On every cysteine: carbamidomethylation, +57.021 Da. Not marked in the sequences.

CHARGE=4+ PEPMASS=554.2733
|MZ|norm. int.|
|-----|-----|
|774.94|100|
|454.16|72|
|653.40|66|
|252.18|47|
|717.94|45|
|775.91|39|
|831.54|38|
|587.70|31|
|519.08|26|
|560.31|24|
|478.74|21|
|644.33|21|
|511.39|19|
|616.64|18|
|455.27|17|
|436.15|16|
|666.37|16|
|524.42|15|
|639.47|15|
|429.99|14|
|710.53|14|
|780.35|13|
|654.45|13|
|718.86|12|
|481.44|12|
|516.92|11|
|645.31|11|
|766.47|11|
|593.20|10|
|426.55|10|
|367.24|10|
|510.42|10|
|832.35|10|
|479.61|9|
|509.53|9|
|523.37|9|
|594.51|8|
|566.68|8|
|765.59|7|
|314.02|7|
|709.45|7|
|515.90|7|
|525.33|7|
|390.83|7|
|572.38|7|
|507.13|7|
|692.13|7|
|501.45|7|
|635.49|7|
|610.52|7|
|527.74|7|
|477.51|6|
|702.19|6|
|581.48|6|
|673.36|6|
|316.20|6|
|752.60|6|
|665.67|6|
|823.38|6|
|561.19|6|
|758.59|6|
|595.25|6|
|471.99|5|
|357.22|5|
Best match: AHGHLQSATDTWENLVSDAR[Label:13C(6)] (firm)
Modified residues: a heavy SILAC label on R20
Calculated mass: 2213.0557 Da
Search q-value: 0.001
From protein: tRNA (32-2'-O)-methyltransferase regulator THADA (THADA, Q6YHU6)
Organism: Homo sapiens
Order not fixed by the main ion series: A1-Q6, S7-T11, A19-R20
Fragment assignments: 252.18 is y2+; 367.24 is y3+; 436.15 is b12+++ or y4-H2O+; 454.16 is y4+; 455.27 is y4+ iso1; 560.31 is b11++; 587.70 is b16+++; 644.33 is b6+; 645.31 is b6+ iso1; 653.40 is b12++; 666.37 is y6+; 717.94 is b13++; 774.94 is b14++; 780.35 is y7+; 831.54 is b15++

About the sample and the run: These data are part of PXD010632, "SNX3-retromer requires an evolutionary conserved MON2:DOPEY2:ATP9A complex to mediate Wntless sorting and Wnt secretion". Sample organism: Homo sapiens. Sample conditions: strain: RPE-1; material: cell lysate; extract: GFP nanotrap immunoprecipitation; silac channels: GFP (light), GFP-SNX3 (medium), GFP-SNX12 (heavy). Cleavage enzyme: trypsin. Fragmentation: CID; instrument: LTQ Orbitrap Velos. MS2 resolution: low (0.5 m/z tolerance).